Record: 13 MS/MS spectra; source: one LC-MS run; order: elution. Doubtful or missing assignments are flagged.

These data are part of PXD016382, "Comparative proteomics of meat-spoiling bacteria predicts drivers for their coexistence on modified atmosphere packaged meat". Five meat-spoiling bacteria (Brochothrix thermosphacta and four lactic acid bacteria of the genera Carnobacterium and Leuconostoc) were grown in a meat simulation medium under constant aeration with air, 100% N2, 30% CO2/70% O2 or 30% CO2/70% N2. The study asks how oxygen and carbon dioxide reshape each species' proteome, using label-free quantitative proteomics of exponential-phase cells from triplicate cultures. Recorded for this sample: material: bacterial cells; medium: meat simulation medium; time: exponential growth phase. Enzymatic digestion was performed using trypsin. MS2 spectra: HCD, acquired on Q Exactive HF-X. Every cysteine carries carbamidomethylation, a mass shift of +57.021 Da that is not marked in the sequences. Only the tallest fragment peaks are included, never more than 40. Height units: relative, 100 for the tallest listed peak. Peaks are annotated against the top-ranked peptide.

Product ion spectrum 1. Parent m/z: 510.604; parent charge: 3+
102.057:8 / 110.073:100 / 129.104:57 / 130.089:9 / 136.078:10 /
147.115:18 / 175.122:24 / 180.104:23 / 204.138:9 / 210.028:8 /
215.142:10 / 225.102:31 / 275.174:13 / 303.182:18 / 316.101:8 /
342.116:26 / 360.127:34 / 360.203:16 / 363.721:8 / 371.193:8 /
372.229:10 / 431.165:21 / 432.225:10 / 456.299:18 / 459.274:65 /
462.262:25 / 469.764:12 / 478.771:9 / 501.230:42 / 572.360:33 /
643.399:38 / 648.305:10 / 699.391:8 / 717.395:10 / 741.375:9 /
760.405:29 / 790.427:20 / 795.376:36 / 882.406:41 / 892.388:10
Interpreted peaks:
ion	m/z
y(1)+ +K	147.115
b(7)+	741.375
y(1)-NH3+	130.089
b(8)-NH3+	795.376
Call: AREQANAAEAAVEAK selected as M+1
Probability: 45%

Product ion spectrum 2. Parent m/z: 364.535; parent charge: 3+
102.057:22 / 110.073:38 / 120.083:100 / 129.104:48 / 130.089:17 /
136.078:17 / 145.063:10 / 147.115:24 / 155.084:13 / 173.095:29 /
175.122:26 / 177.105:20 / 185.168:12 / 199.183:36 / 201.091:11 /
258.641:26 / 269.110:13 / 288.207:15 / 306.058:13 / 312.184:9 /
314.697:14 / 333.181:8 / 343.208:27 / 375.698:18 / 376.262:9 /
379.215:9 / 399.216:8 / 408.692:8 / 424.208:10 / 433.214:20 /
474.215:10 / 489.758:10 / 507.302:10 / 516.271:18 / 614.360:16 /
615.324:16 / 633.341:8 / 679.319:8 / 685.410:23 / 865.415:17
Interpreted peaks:
ion	m/z
y(1)+ +R	175.122
y(5)++	314.697
y(6)+ +G	685.410
y(6)++	343.208
b(2)+ +AE	201.091
a(2)+	173.095
immonium E	102.057
immonium F	120.083
Call: AEGFGPEVKR selected as M+2
Probability: 65%

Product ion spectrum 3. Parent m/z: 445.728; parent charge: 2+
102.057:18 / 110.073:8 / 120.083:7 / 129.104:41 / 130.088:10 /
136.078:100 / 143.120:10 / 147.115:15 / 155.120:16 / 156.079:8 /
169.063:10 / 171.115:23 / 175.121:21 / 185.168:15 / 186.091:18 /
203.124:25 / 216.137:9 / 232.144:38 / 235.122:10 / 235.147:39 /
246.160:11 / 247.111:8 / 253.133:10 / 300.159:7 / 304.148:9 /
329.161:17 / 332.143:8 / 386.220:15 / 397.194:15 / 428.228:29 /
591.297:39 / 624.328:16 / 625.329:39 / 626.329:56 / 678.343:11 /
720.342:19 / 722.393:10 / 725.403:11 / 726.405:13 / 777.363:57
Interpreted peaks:
ion	m/z
y(1)+ +R	175.121
y(2)+ +G	232.144
y(3)+ +N[Ammonia-loss]	329.161
y(4)+ +V	428.228
y(5)+ +Y	591.297
y(6)+ +E	720.342
y(7)+ +G	777.363
b(2)+ +LG	171.115
b(3)+ +E	300.159
a(2)+	143.120
immonium E	102.057
immonium Y	136.078
Call: LGEYVN[Ammonia-loss]GR
Probability: 75%

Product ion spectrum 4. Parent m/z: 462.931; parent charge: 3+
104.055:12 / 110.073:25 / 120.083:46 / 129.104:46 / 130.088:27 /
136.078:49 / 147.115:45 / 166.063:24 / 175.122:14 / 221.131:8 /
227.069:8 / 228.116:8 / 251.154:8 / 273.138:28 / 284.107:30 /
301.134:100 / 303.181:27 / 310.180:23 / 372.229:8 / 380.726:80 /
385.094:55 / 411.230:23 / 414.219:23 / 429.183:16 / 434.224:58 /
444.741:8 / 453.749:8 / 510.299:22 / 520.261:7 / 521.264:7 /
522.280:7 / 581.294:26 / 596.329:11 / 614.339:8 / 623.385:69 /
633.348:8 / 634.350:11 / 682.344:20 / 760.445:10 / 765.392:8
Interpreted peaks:
ion	m/z
y(1)+ +K	147.115
b(5)+	522.280
y(1)-NH3+	130.088
b(7)-NH3+	765.392
immonium H	110.073
immonium F	120.083
Call: KQGAHFLSVAEAK selected as M+1
Probability: 40%

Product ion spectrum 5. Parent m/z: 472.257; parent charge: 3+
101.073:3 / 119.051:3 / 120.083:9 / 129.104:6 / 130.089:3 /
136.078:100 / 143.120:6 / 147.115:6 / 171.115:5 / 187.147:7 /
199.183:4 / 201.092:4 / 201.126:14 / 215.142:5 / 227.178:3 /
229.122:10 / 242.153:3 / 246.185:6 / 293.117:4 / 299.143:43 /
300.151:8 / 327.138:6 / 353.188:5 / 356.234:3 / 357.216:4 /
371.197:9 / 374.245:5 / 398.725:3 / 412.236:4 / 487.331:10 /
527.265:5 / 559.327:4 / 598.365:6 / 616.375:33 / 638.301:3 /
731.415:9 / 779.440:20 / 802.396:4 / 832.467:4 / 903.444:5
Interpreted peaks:
ion	m/z
y(1)+ +K	147.115
y(3)+ +HQ	412.236
y(4)+ +N[Deamidated]	527.265
y(6)+ +FQ	802.396
y(7)+ +T	903.444
b(2)+ +VE	229.122
y(1)-H2O+	129.104
y(1)-NH3+	130.089
y(5)-NH3+	638.301
a(2)+	201.126
immonium Q	101.073
immonium F	120.083
Call: VEAVLTFQN[Deamidated]HQK
Probability: 95%
Protein: DNA-binding response regulator (BTBSAS_60094, A0A1D2KG87); Taxon: Brochothrix thermosphacta

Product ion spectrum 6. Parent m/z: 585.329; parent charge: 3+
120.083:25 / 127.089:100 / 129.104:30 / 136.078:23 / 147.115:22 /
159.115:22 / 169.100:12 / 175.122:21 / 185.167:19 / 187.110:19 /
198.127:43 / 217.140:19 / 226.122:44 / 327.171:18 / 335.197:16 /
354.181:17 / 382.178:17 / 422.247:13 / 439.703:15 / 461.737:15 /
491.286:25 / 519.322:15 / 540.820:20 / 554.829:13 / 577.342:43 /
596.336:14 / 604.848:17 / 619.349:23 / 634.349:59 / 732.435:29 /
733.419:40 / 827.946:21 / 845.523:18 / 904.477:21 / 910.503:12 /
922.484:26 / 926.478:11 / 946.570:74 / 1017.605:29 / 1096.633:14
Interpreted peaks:
ion	m/z
y(1)+ +K	147.115
y(3)+ +ST	335.197
y(5)+ +AL	519.322
y(6)+ +N[Deamidated]	634.349
y(7)+ +V	733.419
y(18)++	827.946
b(2)+ +VS	187.110
b(11)+	922.484
y(1)-H2O+	129.104
b(2)-H2O+	169.100
b(3)-H2O+	226.122
b(11)-H2O+	904.477
a(2)+	159.115
Call: VSGGLHGVGASVVN[Deamidated]ALSTK
Probability: 90%
Protein: DNA gyrase subunit B (gyrB, A0A1D2L125); Taxon: Brochothrix thermosphacta

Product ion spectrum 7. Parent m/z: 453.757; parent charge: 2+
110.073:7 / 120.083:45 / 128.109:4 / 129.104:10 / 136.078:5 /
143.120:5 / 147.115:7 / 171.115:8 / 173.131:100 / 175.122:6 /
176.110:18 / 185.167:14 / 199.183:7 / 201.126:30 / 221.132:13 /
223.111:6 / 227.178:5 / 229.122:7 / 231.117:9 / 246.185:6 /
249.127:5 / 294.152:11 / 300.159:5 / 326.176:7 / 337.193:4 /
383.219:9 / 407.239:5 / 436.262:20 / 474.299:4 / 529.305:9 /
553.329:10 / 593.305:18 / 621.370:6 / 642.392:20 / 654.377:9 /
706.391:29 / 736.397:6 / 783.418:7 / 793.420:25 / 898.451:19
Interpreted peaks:
ion	m/z
y(1)+ +K	147.115
y(2)+ +V	246.185
y(4)+ +VE	474.299
y(5)+ +F	621.370
y(6)+ +N[Deamidated]	736.397
y(7)+ +G	793.420
b(2)+ +IG	171.115
y(1)-H2O+	129.104
a(2)+	143.120
immonium F	120.083
Call: IGN[Deamidated]FVEVK
Probability: 95%

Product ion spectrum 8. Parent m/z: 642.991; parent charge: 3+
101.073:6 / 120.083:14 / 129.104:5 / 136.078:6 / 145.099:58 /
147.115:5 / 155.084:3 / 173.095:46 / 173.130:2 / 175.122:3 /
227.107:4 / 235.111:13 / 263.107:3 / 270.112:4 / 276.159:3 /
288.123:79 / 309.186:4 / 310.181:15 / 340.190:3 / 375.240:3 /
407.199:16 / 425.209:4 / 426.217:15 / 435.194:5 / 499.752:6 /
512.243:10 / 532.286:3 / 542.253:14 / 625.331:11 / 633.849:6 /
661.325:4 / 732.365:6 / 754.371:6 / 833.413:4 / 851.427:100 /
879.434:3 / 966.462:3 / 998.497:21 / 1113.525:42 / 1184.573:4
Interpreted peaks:
ion	m/z
y(1)+ +R	175.122
y(4)+ +VEE	532.286
y(5)+ +E	661.325
y(6)+ +A	732.365
y(7)+ +F	879.434
y(8)+ +S	966.462
immonium F	120.083
immonium Y	136.078
Call: ADKNTYPGLSFAEVEER selected as M+1
Probability: 80%

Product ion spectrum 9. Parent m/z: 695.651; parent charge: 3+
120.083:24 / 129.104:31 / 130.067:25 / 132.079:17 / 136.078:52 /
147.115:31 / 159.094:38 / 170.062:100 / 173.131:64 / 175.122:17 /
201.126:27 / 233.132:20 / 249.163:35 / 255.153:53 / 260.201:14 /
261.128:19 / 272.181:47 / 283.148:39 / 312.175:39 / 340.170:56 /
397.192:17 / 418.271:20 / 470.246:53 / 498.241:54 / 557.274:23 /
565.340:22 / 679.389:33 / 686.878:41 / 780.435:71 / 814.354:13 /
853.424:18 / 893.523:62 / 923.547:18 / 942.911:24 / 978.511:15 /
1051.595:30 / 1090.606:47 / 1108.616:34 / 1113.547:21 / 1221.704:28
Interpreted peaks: no ion series assigned
Call: no peptide assigned

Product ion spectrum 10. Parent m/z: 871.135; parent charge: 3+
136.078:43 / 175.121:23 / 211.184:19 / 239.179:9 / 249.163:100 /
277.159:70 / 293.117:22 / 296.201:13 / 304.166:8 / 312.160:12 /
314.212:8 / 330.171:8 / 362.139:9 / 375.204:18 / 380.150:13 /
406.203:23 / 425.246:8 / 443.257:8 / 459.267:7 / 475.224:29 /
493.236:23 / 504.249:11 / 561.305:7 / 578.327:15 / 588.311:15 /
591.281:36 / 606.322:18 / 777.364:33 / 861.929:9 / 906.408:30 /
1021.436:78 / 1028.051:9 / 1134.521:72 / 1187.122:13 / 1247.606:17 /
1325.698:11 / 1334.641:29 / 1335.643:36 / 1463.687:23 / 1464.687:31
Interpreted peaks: no ion series assigned
Call: none found

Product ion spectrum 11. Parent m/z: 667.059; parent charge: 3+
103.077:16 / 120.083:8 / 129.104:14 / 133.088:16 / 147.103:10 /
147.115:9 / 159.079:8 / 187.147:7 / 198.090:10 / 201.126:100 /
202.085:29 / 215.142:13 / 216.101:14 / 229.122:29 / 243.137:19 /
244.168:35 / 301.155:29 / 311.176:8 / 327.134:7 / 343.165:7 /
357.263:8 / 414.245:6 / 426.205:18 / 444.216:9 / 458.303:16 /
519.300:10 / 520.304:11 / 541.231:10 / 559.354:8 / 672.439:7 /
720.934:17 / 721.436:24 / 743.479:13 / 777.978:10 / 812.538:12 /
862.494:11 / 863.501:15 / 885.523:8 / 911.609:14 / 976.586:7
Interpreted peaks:
ion	m/z
y(1)+ +K	147.115
y(2)+ +P	244.168
y(7)+	812.538
y(8)+ +V	911.609
y(13)++	720.934
b(2)+ +DL	229.122
b(3)+ +N	343.165
b(4)+ +T	444.216
y(1)-H2O+	129.104
b(4)-H2O+	426.205
a(2)+	201.126
internal TI-CO	187.147
internal NT-H2O	198.090
internal SN	202.085
internal TI	215.142
internal NT	216.101
y(13)++ isotope	721.436
Call: DLNTISSNQLVDVLKLPK selected as M+2
Probability: 75%
Other candidates: DLNTISSN[Deamidated]QLVDVLKLPK selected as M+1, probability 10%
Either deamidation, or the instrument picked a heavier isotope.
Protein: Serine protease (CNY62_05420, A0A1D2LMJ5); Taxon: Brochothrix thermosphacta

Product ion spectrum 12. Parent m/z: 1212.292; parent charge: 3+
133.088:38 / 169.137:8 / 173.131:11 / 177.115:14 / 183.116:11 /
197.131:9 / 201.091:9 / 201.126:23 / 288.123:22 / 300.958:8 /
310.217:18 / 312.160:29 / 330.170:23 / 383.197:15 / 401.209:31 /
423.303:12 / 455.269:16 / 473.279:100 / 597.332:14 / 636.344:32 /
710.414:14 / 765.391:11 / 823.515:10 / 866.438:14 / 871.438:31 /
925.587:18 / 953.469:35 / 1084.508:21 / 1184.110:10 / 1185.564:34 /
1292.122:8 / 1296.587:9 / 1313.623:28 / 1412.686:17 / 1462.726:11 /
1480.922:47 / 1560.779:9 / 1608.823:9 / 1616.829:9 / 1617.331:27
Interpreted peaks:
ion	m/z
y(4)+	473.279
y(5)+ +Y	636.344
y(6)+ +E	765.391
y(6)++	383.197
y(7)+ +T	866.438
y(8)+ +S	953.469
y(9)+ +M	1084.508
y(10)+ +T	1185.564
y(11)+ +Q	1313.623
y(12)+ +V	1412.686
y(29)++	1616.829
b(2)+ +LS	201.126
b(3)+ +E	330.170
b(4)+ +A	401.209
b(6)+ +PV	597.332
b(7)+ +L	710.414
y(4)-H2O+	455.269
y(11)-NH3+	1296.587
b(2)-H2O+	183.116
b(3)-H2O+	312.160
a(2)+	173.131
internal PV-CO	169.137
internal PV	197.131
internal EA	201.091
internal SEA	288.123
internal PVL	310.217
internal PVLI	423.303
y(29)++ isotope	1617.331
Call: LSEAPVLIIDGAHNNEGIETFVQTMSTEYPTQK selected as M+2
Probability: 90%

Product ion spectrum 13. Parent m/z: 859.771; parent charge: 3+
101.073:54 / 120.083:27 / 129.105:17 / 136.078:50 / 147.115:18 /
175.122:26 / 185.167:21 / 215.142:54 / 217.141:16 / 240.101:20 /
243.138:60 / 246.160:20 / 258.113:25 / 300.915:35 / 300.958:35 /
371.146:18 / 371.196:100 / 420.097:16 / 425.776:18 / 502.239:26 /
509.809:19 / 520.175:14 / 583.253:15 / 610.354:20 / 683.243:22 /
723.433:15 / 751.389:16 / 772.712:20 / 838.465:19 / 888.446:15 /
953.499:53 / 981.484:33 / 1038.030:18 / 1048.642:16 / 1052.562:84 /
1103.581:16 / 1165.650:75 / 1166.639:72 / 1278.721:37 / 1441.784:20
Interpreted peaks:
ion	m/z
y(1)+ +R	175.122
y(2)+ +A	246.160
y(5)+ +NHL	610.354
y(6)+ +L	723.433
y(7)+ +D	838.465
y(8)+ +D	953.499
y(9)+ +V	1052.562
y(10)+ +I	1165.650
y(11)+ +I	1278.721
y(12)+ +Y	1441.784
b(2)+ +IE	243.138
b(3)+ +Q	371.196
b(4)+ +M	502.239
a(2)+	215.142
internal EQ-H2O	240.101
internal EQ	258.113
immonium Q	101.073
immonium Y	136.078
Call: IEQMIDAM[Oxidation]DAYIIVDDLNHLAR selected as M+2
Probability: 95%